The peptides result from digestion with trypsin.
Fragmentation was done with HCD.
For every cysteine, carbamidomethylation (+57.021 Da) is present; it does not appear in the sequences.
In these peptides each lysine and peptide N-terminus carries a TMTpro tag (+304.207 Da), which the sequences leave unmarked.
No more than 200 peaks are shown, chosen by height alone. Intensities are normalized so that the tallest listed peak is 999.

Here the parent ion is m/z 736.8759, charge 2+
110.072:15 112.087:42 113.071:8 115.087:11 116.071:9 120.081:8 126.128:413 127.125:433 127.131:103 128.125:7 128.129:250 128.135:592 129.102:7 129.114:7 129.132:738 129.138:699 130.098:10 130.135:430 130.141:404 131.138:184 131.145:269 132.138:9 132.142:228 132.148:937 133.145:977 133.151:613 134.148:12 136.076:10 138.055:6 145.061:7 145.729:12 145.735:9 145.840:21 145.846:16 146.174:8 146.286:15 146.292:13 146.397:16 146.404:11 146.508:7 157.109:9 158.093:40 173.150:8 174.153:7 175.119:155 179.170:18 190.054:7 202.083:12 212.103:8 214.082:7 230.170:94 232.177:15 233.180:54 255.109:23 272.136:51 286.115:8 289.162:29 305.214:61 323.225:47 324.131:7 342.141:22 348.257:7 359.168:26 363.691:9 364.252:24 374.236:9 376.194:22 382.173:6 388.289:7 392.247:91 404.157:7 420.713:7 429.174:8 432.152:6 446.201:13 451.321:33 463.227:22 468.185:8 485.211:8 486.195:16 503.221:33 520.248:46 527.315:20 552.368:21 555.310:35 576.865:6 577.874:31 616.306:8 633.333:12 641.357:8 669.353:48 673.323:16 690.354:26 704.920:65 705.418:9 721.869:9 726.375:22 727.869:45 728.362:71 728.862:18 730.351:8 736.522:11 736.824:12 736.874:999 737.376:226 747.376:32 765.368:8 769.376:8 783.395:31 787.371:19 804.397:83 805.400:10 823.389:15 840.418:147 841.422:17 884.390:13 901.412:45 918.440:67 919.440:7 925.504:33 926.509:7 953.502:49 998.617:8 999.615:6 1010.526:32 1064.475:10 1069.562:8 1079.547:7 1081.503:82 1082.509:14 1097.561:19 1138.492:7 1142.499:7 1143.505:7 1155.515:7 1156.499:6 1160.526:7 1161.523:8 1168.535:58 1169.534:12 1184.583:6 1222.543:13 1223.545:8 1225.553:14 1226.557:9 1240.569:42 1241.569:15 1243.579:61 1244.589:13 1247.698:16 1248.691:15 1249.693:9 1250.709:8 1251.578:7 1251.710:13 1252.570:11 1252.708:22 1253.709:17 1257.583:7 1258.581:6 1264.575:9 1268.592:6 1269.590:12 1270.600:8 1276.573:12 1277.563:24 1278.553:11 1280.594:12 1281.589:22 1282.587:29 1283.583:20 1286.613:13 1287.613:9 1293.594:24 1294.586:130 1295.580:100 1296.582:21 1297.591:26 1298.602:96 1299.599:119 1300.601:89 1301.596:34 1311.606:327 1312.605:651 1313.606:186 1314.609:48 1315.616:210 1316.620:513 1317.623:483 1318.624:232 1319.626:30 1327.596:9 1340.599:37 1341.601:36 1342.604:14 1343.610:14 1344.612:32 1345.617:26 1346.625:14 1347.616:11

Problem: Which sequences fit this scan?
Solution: SYNGGGIGSSNR
Estimated confidence: confident

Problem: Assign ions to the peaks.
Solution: 175.119: y1 | 289.162: y2 | 376.194: y3 | 463.227: y4 | 520.248: y5 | 633.333: y6 | 690.354: y7 | 747.376: y8 | 804.397: y9 | 918.440: y10 | 1081.503: y11 | 392.247: b1 | 555.310: b2 | 669.353: b3 | 726.375: b4 | 783.395: b5 | 840.418: b6 | 953.502: b7 | 1010.526: b8 | 1097.561: b9 | 1184.583: b10 | 157.109: y1-H2O | 158.093: y1-NH3 | 272.136: y2-NH3 | 359.168: y3-NH3 | 446.201: y4-NH3 | 503.221: y5-NH3 | 616.306: y6-NH3 | 673.323: y7-NH3 | 730.351: y8-NH3 | 787.371: y9-NH3 | 901.412: y10-NH3 | 1064.475: y11-NH3 | 823.389: b6-NH3 | 1079.547: b9-H2O | 364.252: a1 | 527.315: a2 | 641.357: a3 | 925.504: a7 | 1069.562: a9 | 727.869: parent-H2O^2+ | 728.362: parent-NH3^2+ | 736.874: parent^2+ | 286.115: internal-NGGG | 112.087: Imm-R-NH3 | 129.114: Imm-R | 136.076: Imm-Y | 305.214: tag ion | 126.128: tag reporter | 127.125: tag reporter | 127.131: tag reporter | 128.125: tag reporter | 128.129: tag reporter | 128.135: tag reporter | 129.132: tag reporter | 129.138: tag reporter | 130.135: tag reporter | 130.141: tag reporter | 131.138: tag reporter | 131.145: tag reporter | 132.138: tag reporter | 132.142: tag reporter | 132.148: tag reporter | 133.145: tag reporter | 133.151: tag reporter | 134.148: tag reporter | 728.862: parent-NH3^2+ 13C | 737.376: parent^2+ 13C | 805.400: y9 13C | 841.422: b6 13C | 919.440: y10 13C | 926.509: a7 13C | 1082.509: y11 13C